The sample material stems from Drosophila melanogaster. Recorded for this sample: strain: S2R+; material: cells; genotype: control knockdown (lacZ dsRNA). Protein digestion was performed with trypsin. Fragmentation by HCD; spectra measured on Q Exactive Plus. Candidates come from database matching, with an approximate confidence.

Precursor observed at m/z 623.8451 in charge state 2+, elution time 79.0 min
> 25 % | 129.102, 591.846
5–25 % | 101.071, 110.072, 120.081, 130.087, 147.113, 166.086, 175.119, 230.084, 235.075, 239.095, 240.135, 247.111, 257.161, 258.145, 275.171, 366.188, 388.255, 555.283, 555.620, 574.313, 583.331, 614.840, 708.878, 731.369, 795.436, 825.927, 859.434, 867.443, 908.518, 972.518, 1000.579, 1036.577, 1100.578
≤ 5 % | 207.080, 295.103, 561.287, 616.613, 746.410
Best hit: VM[+15.9949]ILRDDIQK [99%]
Formula: C53H95N15O17S | Calculated monoisotopic mass: 1245.6751 Da | Matched intensity: 68% | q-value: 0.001 | Precursor neutral mass: 1245.676 Da | Order taken from the database: I3-D7
Assigned peaks: 101.071: imm. Q, 129.102: y1-H2O, 130.087: y1-NH3, 147.113: y1, 247.111: b2, 257.161: y2-H2O, 258.145: y2-NH3, 275.171: y2, 388.255: y3, 574.313: y9++, 591.846: precursor-CH4SO++, 614.840: precursor-H2O++, 795.436: b7-CH4SO, 859.434: b7, 908.518: b8-CH4SO, 972.518: b8, 1000.579: y8, 1036.577: b9-CH4SO, 1100.578: b9